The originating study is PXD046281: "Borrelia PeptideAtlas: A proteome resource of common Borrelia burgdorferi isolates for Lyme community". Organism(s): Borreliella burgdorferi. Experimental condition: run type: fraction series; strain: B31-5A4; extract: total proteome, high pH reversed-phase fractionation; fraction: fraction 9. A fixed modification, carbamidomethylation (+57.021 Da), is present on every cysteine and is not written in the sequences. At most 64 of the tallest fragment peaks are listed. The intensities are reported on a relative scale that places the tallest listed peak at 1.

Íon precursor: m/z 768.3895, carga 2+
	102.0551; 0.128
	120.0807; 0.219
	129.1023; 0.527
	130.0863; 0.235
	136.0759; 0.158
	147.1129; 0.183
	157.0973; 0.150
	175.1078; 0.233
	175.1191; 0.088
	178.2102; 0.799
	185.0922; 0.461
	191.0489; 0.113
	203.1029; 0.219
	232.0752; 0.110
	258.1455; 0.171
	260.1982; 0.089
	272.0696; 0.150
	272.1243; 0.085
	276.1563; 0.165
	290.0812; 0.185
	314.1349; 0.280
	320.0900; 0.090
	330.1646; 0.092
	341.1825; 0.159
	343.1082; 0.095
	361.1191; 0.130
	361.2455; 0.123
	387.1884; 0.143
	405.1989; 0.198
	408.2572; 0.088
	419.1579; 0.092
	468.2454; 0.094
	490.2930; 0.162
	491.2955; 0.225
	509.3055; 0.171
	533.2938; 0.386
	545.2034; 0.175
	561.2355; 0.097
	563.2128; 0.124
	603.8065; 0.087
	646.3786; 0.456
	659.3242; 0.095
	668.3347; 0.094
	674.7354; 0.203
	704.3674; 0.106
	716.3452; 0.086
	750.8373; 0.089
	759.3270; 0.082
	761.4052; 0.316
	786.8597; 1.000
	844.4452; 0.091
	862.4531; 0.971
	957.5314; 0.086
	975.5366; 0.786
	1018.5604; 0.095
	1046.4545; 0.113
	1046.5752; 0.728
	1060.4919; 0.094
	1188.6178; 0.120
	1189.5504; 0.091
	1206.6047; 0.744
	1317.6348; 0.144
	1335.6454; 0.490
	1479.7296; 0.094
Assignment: no reliable match
Neutral mass: 1534.764 Da